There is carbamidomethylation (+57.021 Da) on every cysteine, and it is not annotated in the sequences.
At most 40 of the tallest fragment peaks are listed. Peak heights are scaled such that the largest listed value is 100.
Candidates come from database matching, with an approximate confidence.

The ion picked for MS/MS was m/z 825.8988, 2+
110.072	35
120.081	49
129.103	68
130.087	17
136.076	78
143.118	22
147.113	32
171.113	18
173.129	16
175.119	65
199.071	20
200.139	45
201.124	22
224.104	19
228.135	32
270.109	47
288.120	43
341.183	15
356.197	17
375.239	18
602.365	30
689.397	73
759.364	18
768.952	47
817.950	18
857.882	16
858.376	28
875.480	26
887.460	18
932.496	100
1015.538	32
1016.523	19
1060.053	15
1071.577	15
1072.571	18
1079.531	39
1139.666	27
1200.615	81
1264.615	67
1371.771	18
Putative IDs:
* ESAVGQM(+15.99)GWSGGLSLR: 99%
PTMs: oxidation on M7
Elemental formula: C69H111N21O24S
Monoisotopic mass: 1649.7832 Da
Precursor error: -0.1 ppm
Bond coverage: 9 of 15
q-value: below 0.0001
Order taken from the database: E1-A3, G5-Q6, G11-L13, S14-L15
Annotation: 175.119 y1, 199.071 b2-H2O, 228.135 int. AVG, 270.109 b3-H2O, 288.120 b3, 356.197 int. AVGQ, 375.239 y3, 602.365 y6, 689.397 y7, 875.480 y8, 932.496 y9, 1015.538 y10-CH4SO, 1079.531 y10, 1200.615 y12-CH4SO, 1264.615 y12

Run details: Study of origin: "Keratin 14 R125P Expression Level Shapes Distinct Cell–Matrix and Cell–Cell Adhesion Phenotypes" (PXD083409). The sample material stems from Homo sapiens. Experimental condition: material: integrin adhesion complexes from keratinocytes; time: 72 h culture; extract: DTBP-crosslinked integrin adhesion complex isolation, in-gel trypsin digestion. Proteolytic enzyme: trypsin. Mass spectrometer: Q Exactive HF.